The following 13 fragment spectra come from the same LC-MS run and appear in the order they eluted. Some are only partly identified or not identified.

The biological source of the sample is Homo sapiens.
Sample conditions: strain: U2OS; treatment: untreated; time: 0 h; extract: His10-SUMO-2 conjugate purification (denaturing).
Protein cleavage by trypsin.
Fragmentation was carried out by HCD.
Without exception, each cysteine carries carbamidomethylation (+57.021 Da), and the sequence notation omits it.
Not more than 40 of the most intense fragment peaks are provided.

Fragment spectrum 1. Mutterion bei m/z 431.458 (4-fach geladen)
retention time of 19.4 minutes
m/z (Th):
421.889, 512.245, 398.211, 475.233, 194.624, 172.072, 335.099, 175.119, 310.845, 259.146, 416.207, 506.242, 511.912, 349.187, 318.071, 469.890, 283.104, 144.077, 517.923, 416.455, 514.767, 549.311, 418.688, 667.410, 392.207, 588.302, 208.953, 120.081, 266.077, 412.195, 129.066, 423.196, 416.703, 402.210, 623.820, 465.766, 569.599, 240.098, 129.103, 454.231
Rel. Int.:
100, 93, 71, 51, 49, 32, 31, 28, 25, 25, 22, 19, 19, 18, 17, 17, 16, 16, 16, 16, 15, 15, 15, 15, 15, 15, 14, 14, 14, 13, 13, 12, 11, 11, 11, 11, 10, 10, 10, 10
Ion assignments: 175.119 y1 +R | 194.624 y3^2+ +GR | 259.146 y4^2+ +E | 465.766 y7^2+ +RKE | 310.845 y7^3+ | 349.187 y8^3+ +D | 398.211 y9^3+ +F | 421.889 y10^3+ +A | 475.233 y11^3+ +C | 517.923 y12^3+ +Q | 172.072 b1 +[Carbamyl]-Q | 514.767 y8-NH3^2+ | 588.302 y9-NH3^2+ | 623.820 y10-NH3^2+ | 283.104 b2-NH3 | 144.077 a1 | 120.081 immonium F
Possible sequences:
1. [Carbamyl]-QQCAFDRKEEGRR - 0.99
Protein: Protein FAM76B (FAM76B, Q5HYJ3) | Residues: 108-120 | Measured neutral mass: 1721.803 Da

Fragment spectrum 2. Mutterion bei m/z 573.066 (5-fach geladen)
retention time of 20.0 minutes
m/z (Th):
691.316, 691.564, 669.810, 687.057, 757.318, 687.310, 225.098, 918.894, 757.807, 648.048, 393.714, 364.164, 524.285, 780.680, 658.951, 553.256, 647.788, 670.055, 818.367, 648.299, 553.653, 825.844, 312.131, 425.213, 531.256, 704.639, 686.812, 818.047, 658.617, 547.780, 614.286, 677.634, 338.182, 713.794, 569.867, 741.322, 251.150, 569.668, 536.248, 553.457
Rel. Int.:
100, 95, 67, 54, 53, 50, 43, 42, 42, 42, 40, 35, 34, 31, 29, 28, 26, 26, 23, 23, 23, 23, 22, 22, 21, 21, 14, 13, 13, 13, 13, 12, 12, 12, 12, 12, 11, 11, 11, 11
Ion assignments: 364.164 y3 +CGK | 713.794 y12^2+ | 757.318 y13^2+ +S | 825.844 y14^2+ +H | 918.894 y16^2+ +SV | 658.617 y17^3+ +H | 553.256 y24^5+ | 524.285 b5 | 547.780 b10-H2O^2+ | 569.668 parent-NH3^5+ | 553.457 y24^5+ isotope | 553.653 y24^5+ 2nd isotope | 569.867 parent-NH3^5+ isotope | 658.951 y17^3+ isotope
Possible sequences:
1. VSSHLVQHHSVHSGERPYGCNECGK - 0.90
Protein: Zinc finger protein with KRAB and SCAN domains 5 (ZKSCAN5, Q9Y2L8) | Residues: 413-437 | Measured neutral mass: 2860.294 Da

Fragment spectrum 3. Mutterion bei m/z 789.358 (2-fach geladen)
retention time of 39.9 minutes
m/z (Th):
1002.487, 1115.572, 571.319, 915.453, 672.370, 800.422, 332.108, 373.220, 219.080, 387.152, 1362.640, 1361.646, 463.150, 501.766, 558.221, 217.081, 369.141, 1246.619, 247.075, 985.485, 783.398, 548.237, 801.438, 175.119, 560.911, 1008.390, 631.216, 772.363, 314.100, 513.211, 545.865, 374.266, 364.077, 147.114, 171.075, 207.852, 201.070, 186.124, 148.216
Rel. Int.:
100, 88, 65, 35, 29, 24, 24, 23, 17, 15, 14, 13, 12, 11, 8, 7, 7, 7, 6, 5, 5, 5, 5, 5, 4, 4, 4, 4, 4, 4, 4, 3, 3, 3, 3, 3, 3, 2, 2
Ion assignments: 175.119 y1 +R | 373.220 y3 +PT | 571.319 y5 +PT | 672.370 y6 +T | 800.422 y7 +Q | 915.453 y8 +D | 1002.487 y9 +S | 1115.572 y10 +L | 1246.619 y11 +M | 1361.646 y12 +N[Deamidated] | 217.081 b2 +TD | 332.108 b3 +N[Deamidated] | 463.150 b4 +M | 783.398 y7-NH3 | 314.100 b3-H2O | 558.221 b5-H2O | 219.080 internal N[Deamidated]M-CO | 247.075 internal N[Deamidated]M | 1362.640 y12 isotope
Possible sequences:
1. TDN[Deamidated]MLSDQTPTPTR - 0.99
Protein: Cyclic AMP-responsive element-binding protein 5 (CREB5, Q02930) | Residues: 51-64 | Measured neutral mass: 1576.701 Da

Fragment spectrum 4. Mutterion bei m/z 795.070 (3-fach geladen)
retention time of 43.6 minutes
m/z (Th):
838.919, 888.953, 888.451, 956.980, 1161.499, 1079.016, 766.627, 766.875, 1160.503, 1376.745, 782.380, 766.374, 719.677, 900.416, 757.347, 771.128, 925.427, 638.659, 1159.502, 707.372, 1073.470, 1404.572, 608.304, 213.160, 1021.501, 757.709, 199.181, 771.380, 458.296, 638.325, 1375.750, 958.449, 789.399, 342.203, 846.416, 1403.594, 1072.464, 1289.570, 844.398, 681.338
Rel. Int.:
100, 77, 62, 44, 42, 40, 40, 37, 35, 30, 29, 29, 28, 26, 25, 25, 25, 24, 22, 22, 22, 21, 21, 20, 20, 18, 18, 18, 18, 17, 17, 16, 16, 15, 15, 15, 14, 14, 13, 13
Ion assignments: 681.338 y5 | 782.380 y12^2+ | 838.919 y13^2+ +L | 888.451 y14^2+ +V | 956.980 y15^2+ +H | 1021.501 y16^2+ +E | 1079.016 y17^2+ +D | 719.677 y17^3+ | 342.203 b3 +LLD | 608.304 b5 +EH | 707.372 b6 +V | 199.181 a2 | 789.399 parent-NH3^3+ | 888.953 y14^2+ isotope
Possible sequences:
1. LLDEHVLTCTNRHLYQNTR - 0.90
Protein: Zinc finger and BTB domain-containing protein 1 (ZBTB1, Q9Y2K1) | Residues: 230-248 | Measured neutral mass: 2382.188 Da

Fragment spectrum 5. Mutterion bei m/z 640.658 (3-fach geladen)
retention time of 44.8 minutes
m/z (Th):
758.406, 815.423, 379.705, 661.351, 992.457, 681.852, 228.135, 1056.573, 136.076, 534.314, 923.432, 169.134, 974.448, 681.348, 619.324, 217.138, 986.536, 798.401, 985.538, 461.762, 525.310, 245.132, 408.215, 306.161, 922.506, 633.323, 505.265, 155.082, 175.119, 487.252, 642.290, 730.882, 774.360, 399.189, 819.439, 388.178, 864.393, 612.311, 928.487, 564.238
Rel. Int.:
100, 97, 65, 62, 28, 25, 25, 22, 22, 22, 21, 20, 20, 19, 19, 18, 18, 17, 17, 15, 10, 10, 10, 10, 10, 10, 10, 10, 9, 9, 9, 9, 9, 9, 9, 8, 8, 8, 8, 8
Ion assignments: 505.265 y4 | 661.351 y6 +GV | 758.406 y7 +P | 379.705 y7^2+ | 815.423 y8 +G | 408.215 y8^2+ | 985.538 y10 +GL | 1056.573 y11 +A | 245.132 b2 +LM | 864.393 b8 | 992.457 b10 +AG | 487.252 y4-H2O | 798.401 y8-NH3 | 974.448 b10-H2O | 217.138 a2 | 619.324 parent-CH4SO^3+ | 155.082 internal GP | 228.135 internal GLG | 986.536 y10 isotope
Possible sequences:
1. LMATQM[Oxidation]TAAGLGPGVEQTK - 0.85
Protein: Symplekin (SYMPK, Q92797) | Residues: 452-470 | Measured neutral mass: 1918.952 Da

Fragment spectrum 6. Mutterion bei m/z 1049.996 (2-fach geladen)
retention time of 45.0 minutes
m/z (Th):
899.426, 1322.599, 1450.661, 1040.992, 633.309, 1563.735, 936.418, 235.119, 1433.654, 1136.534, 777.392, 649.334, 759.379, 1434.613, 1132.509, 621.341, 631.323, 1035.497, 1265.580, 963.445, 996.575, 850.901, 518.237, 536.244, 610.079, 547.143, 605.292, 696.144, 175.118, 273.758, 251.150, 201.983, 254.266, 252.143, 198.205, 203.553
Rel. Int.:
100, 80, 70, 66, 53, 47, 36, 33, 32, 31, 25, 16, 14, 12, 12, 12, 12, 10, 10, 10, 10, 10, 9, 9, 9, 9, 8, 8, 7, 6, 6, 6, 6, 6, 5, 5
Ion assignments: 175.118 y1 +R | 633.309 y5 | 936.418 y8 +STD | 1035.497 y9 +V | 518.237 y9^2+ | 1136.534 y10 +T | 1265.580 y11 +E | 1322.599 y12 +G | 1450.661 y13 +Q | 1563.735 y14 +L | 850.901 y15^2+ +H | 899.426 y16^2+ +P | 536.244 b5 | 649.334 b6 +L | 777.392 b7 +Q | 963.445 b9 +GE | 1433.654 y13-NH3 | 631.323 b6-H2O | 759.379 b7-H2O | 1040.992 parent-H2O^2+ | 235.119 internal PH | 251.150 internal HL
Possible sequences:
1. EATPHLQGETVSTDSWGQR - 0.99
Protein: Zinc finger protein 646 (ZNF646, O15015) | Residues: 112-130 | Measured neutral mass: 2097.977 Da

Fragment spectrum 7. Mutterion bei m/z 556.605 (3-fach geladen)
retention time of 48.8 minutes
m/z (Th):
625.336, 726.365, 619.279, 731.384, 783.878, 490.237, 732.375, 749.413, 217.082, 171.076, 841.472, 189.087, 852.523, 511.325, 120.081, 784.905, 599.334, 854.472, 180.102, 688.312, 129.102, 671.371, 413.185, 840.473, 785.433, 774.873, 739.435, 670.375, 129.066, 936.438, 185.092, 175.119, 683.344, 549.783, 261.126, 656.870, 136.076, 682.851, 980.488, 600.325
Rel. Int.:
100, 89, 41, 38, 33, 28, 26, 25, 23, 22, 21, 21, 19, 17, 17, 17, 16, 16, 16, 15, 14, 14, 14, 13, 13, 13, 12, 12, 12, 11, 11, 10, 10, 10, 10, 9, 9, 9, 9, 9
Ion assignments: 175.119 y1 +R | 490.237 y4 +SNN | 619.279 y5 +E | 980.488 y8 +TFI | 625.336 y10^2+ +IR | 682.851 y11^2+ +D | 726.365 y12^2+ +S | 783.878 y13^2+ +D | 217.082 b2 +TD | 936.438 b8 | 774.873 y13-H2O^2+ | 189.087 a2 | 120.081 immonium F
Possible sequences:
1. TDSDIRTFIESNNR - 0.99
Protein: Zinc finger protein basonuclin-2 (BNC2, Q6ZN30) | Residues: 278-291 | Measured neutral mass: 1666.793 Da

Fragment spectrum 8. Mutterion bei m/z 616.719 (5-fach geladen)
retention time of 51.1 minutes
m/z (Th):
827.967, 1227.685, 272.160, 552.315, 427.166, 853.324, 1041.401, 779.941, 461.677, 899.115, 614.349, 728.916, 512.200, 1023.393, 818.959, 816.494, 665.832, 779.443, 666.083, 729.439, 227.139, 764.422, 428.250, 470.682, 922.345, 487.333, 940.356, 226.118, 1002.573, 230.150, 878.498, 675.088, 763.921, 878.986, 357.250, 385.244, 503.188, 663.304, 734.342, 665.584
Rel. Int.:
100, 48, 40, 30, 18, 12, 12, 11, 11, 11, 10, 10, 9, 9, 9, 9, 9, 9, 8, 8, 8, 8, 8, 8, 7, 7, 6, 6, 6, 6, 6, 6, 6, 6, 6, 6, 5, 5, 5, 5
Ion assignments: 487.333 y4 | 816.494 y7 +SLE | 1002.573 y8 +W | 1227.685 y10 +PQ | 614.349 y10^2+ | 728.916 y12^2+ +TK | 779.443 y13^2+ +T | 827.967 y14^2+ +P | 552.315 y14^3+ | 878.498 y15^2+ +T | 899.115 y24^3+ | 272.160 b3 +SAL | 385.244 b4 +I | 818.959 y14-H2O^2+ | 357.250 a4 | 226.118 internal PQ | 230.150 internal TK | 428.250 internal PTTK | 779.941 y13^2+ isotope
Possible sequences:
1. SALIPQHSAGCDSTPTTKPQWSLELARK - 0.90
Protein: Transcription initiation factor TFIID subunit 2 (TAF2, Q6P1X5) | Residues: 1083-1110 | Measured neutral mass: 3078.559 Da

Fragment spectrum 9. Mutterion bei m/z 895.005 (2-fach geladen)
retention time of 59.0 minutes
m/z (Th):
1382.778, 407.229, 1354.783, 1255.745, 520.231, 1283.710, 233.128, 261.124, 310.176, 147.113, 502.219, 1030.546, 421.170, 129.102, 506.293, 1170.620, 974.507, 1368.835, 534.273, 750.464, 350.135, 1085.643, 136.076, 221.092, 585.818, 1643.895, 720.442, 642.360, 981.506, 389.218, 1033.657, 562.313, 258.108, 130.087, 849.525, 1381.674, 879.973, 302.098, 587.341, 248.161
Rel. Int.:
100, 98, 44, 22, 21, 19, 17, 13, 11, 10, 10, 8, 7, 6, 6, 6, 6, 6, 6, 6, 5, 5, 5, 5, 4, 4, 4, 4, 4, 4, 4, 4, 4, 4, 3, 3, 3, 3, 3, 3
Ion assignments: 147.113 y1 +K | 310.176 y2 +Y | 407.229 y3 +P | 506.293 y4 +V | 1085.643 y9 | 1255.745 y11 +GL | 1368.835 y12 +L | 720.442 y13^2+ +A | 221.092 b2 +YG | 350.135 b3 +E | 421.170 b4 +A | 974.507 b9 | 1170.620 b11 +PV | 585.818 b11^2+ | 1283.710 b12 +L | 642.360 b12^2+ | 1382.778 b13 +V | 129.102 y1-H2O | 130.087 y1-NH3 | 389.218 y3-H2O | 1354.783 a13 | 233.128 internal PY-CO | 258.108 internal GEA | 261.124 internal PY | 136.076 immonium Y
Possible sequences:
1. YGEALGLNRPVLVPYK - 0.99
Protein: General transcription factor II-I repeat domain-containing protein 1 (GTF2IRD1, Q9UHL9) | Residues: 814-829 | Measured neutral mass: 1787.995 Da

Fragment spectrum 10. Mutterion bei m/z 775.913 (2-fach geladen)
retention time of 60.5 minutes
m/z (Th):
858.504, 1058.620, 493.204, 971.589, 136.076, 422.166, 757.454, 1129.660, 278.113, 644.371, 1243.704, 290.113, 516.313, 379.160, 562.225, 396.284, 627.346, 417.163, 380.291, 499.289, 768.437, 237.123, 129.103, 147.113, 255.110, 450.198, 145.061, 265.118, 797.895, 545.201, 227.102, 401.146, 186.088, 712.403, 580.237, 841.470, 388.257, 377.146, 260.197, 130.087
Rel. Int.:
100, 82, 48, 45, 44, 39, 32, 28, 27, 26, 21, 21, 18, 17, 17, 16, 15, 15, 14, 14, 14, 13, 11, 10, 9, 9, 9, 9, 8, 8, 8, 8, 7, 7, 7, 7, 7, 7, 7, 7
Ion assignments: 147.113 y1 +K | 260.197 y2 +L | 388.257 y3 +Q | 516.313 y4 +Q | 644.371 y5 +Q | 757.454 y6 +L | 858.504 y7 +T | 971.589 y8 +I | 1058.620 y9 +S | 1129.660 y10 +A | 1243.704 y11 +N | 145.061 b1 +[Carbamyl]-T | 422.166 b3 +YN | 493.204 b4 +A | 580.237 b5 +S | 129.103 y1-H2O | 130.087 y1-NH3 | 499.289 y4-NH3 | 627.346 y5-NH3 | 841.470 y7-NH3 | 290.113 b2-H2O | 562.225 b5-H2O | 186.088 internal NA | 278.113 internal YN | 136.076 immonium Y
Possible sequences:
1. [Carbamyl]-TYNASITLQQQLK - 0.99
Protein: DNA topoisomerase 1 (TOP1, P11387) | Residues: 591-603 | Measured neutral mass: 1549.811 Da

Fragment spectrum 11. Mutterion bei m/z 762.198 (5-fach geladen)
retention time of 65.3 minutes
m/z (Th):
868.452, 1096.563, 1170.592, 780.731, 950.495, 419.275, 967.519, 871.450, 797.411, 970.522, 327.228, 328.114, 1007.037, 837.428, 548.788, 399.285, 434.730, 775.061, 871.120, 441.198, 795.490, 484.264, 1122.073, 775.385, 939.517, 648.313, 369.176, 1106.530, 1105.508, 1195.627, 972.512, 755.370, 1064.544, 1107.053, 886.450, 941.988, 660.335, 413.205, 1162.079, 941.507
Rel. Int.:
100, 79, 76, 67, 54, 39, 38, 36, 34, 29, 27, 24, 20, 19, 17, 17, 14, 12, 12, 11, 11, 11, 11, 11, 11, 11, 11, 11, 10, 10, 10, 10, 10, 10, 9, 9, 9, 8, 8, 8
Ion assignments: 795.490 y6 | 950.495 y15^2+ | 1007.037 y16^2+ +I | 1064.544 y17^2+ +D | 1122.073 y18^2+ +D | 1170.592 y19^2+ +P | 780.731 y19^3+ | 837.428 y21^3+ +GL | 871.120 y22^3+ +T | 797.411 b7 | 868.452 b8 +A | 434.730 b8^2+ | 967.519 b9 +V | 484.264 b9^2+ | 1096.563 b10 +E | 548.788 b10^2+ | 1195.627 b11 +V | 941.988 y15-NH3^2+ | 1162.079 y19-NH3^2+ | 328.114 internal PDD | 441.198 internal LPDD | 871.450 y22^3+ isotope
Possible sequences:
1. LIRDSPDAVEVTGLPDDIPFRNPNTYDIHRLEK via the M+1 peak - 0.90
Protein: General transcription factor II-I repeat domain-containing protein 1 (GTF2IRD1, Q9UHL9) | Residues: 830-862 | Measured neutral mass: 3805.954 Da (M+1 peak)

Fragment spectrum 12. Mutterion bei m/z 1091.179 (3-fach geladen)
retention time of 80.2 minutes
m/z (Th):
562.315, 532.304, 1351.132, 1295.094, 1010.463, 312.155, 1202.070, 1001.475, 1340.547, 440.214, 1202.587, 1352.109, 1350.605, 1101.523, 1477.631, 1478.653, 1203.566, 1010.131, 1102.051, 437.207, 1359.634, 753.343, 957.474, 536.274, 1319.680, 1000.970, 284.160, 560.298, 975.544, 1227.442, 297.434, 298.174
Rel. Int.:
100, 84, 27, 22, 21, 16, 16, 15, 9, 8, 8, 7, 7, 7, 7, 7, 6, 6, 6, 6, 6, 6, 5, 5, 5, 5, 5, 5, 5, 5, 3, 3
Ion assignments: 753.343 y6 | 1227.442 y10 | 1340.547 y11 +L | 1477.631 y12 +H | 957.474 y16^2+ | 1000.970 y17^2+ +S | 1295.094 y23^2+ | 1010.131 y27^3+ | 1202.070 b22^2+ | 1350.605 y24-NH3^2+ | 437.207 b4-H2O | 536.274 b5-H2O | 298.174 internal ISP | 312.155 internal PDV | 440.214 internal PDVQ | 1001.475 y17^2+ isotope | 1010.463 y27^3+ isotope
Possible sequences:
1. ELPDVQGESDSISPLLLHLEDDDFSENEK via the M+1 peak - 0.90
Protein: MAX gene-associated protein (MGA, Q8IWI9) | Residues: 2886-2914 | Measured neutral mass: 3270.515 Da (M+1 peak)

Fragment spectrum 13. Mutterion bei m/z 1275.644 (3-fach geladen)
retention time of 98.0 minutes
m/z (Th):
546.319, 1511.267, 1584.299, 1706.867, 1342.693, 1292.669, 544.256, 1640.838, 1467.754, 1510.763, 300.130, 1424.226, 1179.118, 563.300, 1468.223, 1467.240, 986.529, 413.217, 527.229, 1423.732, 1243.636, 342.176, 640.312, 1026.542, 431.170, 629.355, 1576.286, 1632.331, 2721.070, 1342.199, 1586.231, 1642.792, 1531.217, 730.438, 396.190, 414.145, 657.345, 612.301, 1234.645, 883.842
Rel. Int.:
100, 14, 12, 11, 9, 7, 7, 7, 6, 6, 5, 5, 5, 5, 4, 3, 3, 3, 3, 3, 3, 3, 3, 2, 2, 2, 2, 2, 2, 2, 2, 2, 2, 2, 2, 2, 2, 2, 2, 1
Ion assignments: 629.355 y6 | 986.529 y18^2+ | 1179.118 y21^2+ +QQE | 1243.636 y22^2+ +E | 1342.693 y24^2+ +VV | 1424.226 y25^2+ +Y | 1467.754 y26^2+ +S | 1511.267 y27^2+ +S | 1706.867 y30^2+ +MIF | 342.176 b3 +INN | 413.217 b4 +A | 544.256 b5 +M | 657.345 b6 +I | 1234.645 y22-H2O^2+ | 1576.286 y28-NH3^2+ | 1632.331 y29-H2O^2+ | 396.190 b4-NH3 | 527.229 b5-NH3 | 640.312 b6-NH3
Possible sequences:
1. INNAMIFSSYVVEQQEGLN[Deamidated]TESQTLREILNSAPK - 0.35
2. INNAMIFSSYVVEQQEGLNTESQ[Deamidated]TLREILNSAPK - 0.30
3. INNAMIFSSYVVEQQEGLNTESQTLREILNSAPK via the M+1 peak - 0.15
4. INNAMIFSSYVVEQQEGLNTESQTLREILN[Deamidated]SAPK - 0.05
Protein: Zinc finger protein 462 (ZNF462, Q96JM2) | Residues: 953-986 | Measured neutral mass: 3823.910 Da